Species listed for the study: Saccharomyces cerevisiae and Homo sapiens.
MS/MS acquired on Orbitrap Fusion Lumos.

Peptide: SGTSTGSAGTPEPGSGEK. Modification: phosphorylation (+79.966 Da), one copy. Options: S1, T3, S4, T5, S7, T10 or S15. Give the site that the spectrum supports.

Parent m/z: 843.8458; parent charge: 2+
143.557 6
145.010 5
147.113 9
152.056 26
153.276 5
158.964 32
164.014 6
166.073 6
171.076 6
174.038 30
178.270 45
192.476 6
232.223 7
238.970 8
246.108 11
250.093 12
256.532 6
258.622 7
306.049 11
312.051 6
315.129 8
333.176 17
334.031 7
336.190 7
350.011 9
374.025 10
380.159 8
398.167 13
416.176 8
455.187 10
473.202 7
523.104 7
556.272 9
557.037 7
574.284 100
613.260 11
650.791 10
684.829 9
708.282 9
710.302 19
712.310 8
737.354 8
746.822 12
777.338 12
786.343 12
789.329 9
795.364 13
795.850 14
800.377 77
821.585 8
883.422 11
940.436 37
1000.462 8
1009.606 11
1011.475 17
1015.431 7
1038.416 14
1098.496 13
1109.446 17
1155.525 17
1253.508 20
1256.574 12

Putting the modification on T10 matches y10+ at 1038.416 and y11+ at 1109.446; putting it on S7 does not. It is T10, and not T5, that fits y10+ at 1038.416, y11+ at 1109.446 and y13+ at 1253.508. The ion evidence from y6+ at 574.284 and y8+ at 800.377 matches a modified T10 and not a modification on S15. The peptide is SGTSTGSAGT[Phospho]PEPGSGEK; the site is T10.

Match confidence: 99%
Fragment matches: {"y6+": 574.284, "y8+": 800.377, "y10-H3PO4+": 940.436, "y13+": 1253.508, "y3+": 333.176, "y13-H3PO4+": 1155.525, "y11+": 1109.446, "y11-H3PO4+": 1011.475, "y10+": 1038.416, "y12-H3PO4+": 1098.496, "b3+": 246.108, "y9-H3PO4+": 883.422, "y1+": 147.113, "b10-H3PO4+": 789.329, "y6-H2O+": 556.272, "b5-H2O+": 416.176, "b4-H2O+": 315.129, "b12-H3PO4+": 1015.431, "b6-H2O+": 473.202}